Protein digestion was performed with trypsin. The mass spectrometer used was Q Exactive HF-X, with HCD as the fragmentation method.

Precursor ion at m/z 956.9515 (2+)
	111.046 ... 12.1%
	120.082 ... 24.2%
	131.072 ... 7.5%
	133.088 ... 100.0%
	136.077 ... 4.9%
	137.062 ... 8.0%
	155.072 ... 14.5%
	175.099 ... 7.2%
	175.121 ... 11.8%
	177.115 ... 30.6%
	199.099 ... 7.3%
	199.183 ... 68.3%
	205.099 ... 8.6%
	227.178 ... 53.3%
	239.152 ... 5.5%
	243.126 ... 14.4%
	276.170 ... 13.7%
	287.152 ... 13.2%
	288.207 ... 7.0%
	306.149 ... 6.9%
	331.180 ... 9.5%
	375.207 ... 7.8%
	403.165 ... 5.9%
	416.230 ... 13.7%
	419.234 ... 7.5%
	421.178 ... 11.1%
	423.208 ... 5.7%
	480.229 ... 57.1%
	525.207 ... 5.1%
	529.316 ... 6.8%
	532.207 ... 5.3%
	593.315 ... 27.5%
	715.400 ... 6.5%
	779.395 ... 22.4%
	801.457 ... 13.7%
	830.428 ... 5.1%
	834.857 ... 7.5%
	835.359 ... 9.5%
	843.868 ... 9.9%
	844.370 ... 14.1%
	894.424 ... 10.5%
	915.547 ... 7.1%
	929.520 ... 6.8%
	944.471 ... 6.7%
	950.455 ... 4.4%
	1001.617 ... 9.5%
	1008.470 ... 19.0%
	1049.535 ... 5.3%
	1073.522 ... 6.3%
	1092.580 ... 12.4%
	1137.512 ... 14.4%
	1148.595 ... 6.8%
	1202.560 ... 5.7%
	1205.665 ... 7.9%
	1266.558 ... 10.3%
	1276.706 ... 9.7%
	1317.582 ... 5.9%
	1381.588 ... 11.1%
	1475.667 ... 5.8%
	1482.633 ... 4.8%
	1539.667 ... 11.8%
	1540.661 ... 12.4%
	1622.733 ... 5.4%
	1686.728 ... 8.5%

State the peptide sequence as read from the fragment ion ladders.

From precursor m/z 956.9515 and charge 2+, the neutral mass comes to 1911.888 Da.

y series from the C-terminal end, starting value H2O + H+ (19.018):
y1 175.121: +156.103 = R
y2 276.170: +101.049 = T
y3 423.208: +147.038 = M(+15.99)
y4 480.229: +57.021 = G
y5 593.315: +113.086 = L/I
y6 779.395: +186.080 = W
y7 894.424: +115.029 = D
y8 1008.470: +114.046 = N
y9 1137.512: +129.042 = E
y10 1266.558: +129.046 = E
y11 1381.588: +115.030 = D
y12 1482.633: +101.045 = T
y13 1539.667: +57.034 = G
y14 1686.728: +147.061 = F
Spacing between the final y ion and MH+: 226.17 = tentatively L/I + L/I

Together the steps give {226.17}FGTDEENDWLGM(ox)TR, with each open stretch written as its mass. Any L could be I.

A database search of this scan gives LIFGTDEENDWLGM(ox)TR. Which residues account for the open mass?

Gap 226.17 -> LI (226.168)
Calculated mass 1911.867 Da; observed 1911.888 Da.

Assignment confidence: 99%
Assignments: a2 at 199.183, y4 at 480.229, b2 at 227.178, y5 at 593.315, imm(F) at 120.082, y6 at 779.395, y8 at 1008.470, y9 at 1137.512, y14^2+ 13C at 844.370, y2 at 276.170, y4-64 at 416.230, y13 13C at 1540.661, y13 at 1539.667, y1 at 175.121, internal-FGTD at 421.178, y11 at 1381.588, y7 at 894.424, y10 at 1266.558, y14^2+ at 843.868, y14-17^2+ at 835.359, internal-FG at 205.099, y14 at 1686.728, y14-18^2+ at 834.857, internal-IFGT at 419.234, internal-FGT at 306.149, y5-64 at 529.316, y8-64 at 944.471, y6-64 at 715.400, y11-64 at 1317.582, y13-64 at 1475.667, y3 at 423.208, y10-64 at 1202.560, y14-64 at 1622.733, y7-64 at 830.428, y12 at 1482.633
Another precursor seems to contribute: TFEM(ox)IALYQPVTTDLR (2+, m/z 957.50): y2 at 288.207, b4 at 525.207, y7 at 801.457, y8 at 929.520, y9 at 1092.580, y10 at 1205.665, y11 at 1276.706